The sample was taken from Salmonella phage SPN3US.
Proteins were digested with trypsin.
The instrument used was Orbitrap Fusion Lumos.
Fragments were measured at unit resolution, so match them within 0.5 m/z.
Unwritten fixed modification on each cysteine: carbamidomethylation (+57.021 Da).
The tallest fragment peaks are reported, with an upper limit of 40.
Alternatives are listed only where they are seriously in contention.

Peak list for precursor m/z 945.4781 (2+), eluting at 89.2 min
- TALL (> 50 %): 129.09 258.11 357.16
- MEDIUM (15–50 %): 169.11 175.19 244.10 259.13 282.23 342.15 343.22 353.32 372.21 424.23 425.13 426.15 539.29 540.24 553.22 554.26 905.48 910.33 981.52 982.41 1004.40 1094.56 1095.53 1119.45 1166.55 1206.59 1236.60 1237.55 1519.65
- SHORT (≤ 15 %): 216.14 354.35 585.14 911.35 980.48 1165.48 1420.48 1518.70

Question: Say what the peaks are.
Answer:
175.19 → y1
216.14 → a2
244.10 → b2
357.16 → b3
585.14 → b5
905.48 → y8
1004.40 → y9
1119.45 → y10
1206.59 → y11

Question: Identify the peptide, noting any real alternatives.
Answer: NELLDVSDVSDTINSIR, 99%

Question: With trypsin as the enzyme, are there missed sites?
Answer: None.

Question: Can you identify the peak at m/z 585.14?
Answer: At m/z 585.14: b5, corresponding to the first 5 residues (NELLD), charge 1+.